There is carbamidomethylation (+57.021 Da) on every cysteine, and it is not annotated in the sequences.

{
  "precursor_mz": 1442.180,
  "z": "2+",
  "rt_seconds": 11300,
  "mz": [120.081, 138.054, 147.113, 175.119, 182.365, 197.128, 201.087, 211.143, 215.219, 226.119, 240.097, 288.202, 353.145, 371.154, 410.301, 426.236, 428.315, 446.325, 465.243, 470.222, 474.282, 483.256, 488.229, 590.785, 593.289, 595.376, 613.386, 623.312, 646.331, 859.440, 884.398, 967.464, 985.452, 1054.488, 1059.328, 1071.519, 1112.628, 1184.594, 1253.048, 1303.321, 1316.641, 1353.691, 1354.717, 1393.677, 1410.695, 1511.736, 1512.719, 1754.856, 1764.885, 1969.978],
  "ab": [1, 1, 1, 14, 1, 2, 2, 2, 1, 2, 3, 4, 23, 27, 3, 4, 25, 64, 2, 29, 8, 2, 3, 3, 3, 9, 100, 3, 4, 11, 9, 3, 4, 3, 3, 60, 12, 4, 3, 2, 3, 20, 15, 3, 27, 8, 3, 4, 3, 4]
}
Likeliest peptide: [+43.0058]-ASSTVPVSAAGSANETPEIPDNVGDWLR, probable
Modifications: carbamylation on the N-terminus | Calculated monoisotopic mass: 2882.3682 Da | Share of listed intensity explained: 28% | Protein: Mitochondrial import receptor subunit TOM6 homolog (TOMM6, Q96B49) | Location: 2-29 | Measured neutral mass: 2882.345 Da
Peak labels:
m/z 175.119: y1
m/z 288.202: y2
m/z 426.236: internal PVSAA
m/z 474.282: y3
m/z 483.256: internal PVSAAG
m/z 646.331: y5
m/z 859.440: y7
m/z 985.452: y18++
m/z 1054.488: y9-NH3
m/z 1071.519: y9
m/z 1184.594: y10
m/z 1393.677: y12-NH3
m/z 1410.695: y12
m/z 1511.736: y13

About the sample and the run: Sample organism: Homo sapiens. Method-development study that tests isoelectric focusing of peptides on immobilized pH gradient (IPG) strips as a first fractionation dimension for deep shotgun proteomics of HEK293 cells. Different strip types, strip cutting schemes (e.g. 6 versus 24 pieces), peptide loads (25 µg, 250 µg, 1 mg) and elution steps were compared, with unfractionated digests as reference. Conditions of this sample: run type: fraction series; strain: HEK293; material: cells; dose: 250 µg peptide; fraction: 01. Cleaved with trypsin. Which fragmentation method? HCD.